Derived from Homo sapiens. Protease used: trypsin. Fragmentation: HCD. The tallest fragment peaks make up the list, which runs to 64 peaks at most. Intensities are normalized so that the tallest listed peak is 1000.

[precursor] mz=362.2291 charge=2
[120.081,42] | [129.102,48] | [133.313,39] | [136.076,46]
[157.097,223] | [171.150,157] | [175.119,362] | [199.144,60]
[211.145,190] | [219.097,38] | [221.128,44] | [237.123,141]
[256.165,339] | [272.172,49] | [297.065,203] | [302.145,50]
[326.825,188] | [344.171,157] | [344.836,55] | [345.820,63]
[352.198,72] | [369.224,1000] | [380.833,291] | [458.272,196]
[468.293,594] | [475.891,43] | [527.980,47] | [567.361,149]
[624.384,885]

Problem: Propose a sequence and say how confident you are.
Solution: VGVVPPR [almost certain]

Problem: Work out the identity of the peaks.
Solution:
- 175.119: y1
- 272.172: y2
- 369.224: y3
- 468.293: y4
- 567.361: y5
- 624.384: y6
- 157.097: b2
- 256.165: b3
- 352.198: y3-NH3
- 129.102: a2
- 171.150: internal-VV-CO
- 199.144: internal-VV

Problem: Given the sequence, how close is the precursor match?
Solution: A theoretical m/z of 362.2292 puts the error at -0.4 ppm.

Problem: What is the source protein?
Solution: Pleckstrin homology domain-containing family A member 5 (PLEKHA5, Q9HAU0), residues 846 to 852 (not unique: other genes encoding it, 1).